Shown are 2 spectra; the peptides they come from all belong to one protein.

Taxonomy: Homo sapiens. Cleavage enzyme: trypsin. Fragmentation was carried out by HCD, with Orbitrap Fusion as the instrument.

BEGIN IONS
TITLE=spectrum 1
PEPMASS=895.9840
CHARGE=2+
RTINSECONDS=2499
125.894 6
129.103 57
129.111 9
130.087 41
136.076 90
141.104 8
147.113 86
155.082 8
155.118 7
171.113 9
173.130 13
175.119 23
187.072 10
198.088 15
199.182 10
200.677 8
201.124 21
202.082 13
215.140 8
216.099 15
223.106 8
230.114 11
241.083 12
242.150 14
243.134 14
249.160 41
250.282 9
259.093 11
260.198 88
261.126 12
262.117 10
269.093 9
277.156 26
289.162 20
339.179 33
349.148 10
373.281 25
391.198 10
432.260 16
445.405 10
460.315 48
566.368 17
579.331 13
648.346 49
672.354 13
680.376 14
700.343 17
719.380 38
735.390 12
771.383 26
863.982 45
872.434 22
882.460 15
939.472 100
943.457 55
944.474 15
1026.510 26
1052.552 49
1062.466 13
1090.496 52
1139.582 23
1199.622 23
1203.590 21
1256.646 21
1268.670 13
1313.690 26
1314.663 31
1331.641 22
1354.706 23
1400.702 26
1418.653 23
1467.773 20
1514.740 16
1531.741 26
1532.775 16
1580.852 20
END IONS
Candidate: [Gln->pyro-Glu]-QARPTYATAM[Oxidation]LQSLLK
Reliability: firm, 99%
Peak annotations:
136.076	immonium Y
260.198	y(2)
147.113	y(1)
129.103	y(1)-H2O
943.457	b(9)
1090.496	b(10)
460.315	y(4)
863.982	parent-CH4SO^2+
130.087	y(1)-NH3
339.179	b(3)
771.383	b(7)
1531.741	b(14)
1026.510	b(10)-CH4SO
373.281	y(3)
1139.582	b(11)-CH4SO
872.434	b(8)
1331.641	b(12)
1203.590	b(11)
1580.852	b(15)-CH4SO
700.343	b(6)
1514.740	b(14)-NH3
155.082	a(2)

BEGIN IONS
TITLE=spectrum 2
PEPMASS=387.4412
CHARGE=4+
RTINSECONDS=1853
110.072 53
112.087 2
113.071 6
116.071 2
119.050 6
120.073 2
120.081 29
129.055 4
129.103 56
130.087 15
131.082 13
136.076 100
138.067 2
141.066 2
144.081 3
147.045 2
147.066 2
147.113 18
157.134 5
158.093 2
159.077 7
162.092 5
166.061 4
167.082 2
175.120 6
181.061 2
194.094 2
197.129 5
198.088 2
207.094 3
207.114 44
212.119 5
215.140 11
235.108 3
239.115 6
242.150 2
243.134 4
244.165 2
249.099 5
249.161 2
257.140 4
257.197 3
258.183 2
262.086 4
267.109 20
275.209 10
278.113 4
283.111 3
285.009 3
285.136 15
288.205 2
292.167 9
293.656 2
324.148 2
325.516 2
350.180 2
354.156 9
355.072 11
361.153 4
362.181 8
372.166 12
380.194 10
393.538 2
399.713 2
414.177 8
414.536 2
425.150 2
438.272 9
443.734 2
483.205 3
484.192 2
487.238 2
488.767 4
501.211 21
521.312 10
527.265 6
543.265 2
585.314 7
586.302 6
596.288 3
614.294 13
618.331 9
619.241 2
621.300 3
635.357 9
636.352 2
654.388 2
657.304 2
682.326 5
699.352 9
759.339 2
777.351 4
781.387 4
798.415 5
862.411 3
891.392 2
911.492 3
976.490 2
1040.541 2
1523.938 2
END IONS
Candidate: ASFHELYNM[Oxidation]YKK
Reliability: firm, 99%
Peak annotations:
136.076	immonium Y
129.103	y(1)-H2O
110.072	immonium H
120.081	immonium F
501.211	SFHE internal
147.113	y(1)
130.087	y(1)-NH3
131.082	a(2)
372.166	SFH internal
521.312	y(4)-CH4SO
380.194	HEL internal
275.209	y(2)
699.352	y(5)
354.156	SFH-H2O internal
438.272	y(3)
635.357	y(5)-CH4SO
414.177	FHE internal
362.181	HEL-H2O internal
585.314	y(4)
159.077	b(2)
527.265	FHEL internal
682.326	y(5)-NH3
798.415	y(6)-CH4SO
257.197	y(2)-H2O
862.411	y(6)
621.300	y(9)^2+
425.150	YNM[Oxidation] internal
350.180	y(5)^2+
1040.541	y(8)-CH4SO
414.536	y(9)^3+
258.183	y(2)-NH3
141.066	b(2)-H2O

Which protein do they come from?
Unconventional myosin-VI (MYO6, Q9UM54).

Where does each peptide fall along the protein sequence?
ASFHELYNMYKK (709-720), QARPTYATAMLQSLLK (1279-1294).

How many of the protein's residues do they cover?
28 of 1294 residues; coverage 2%.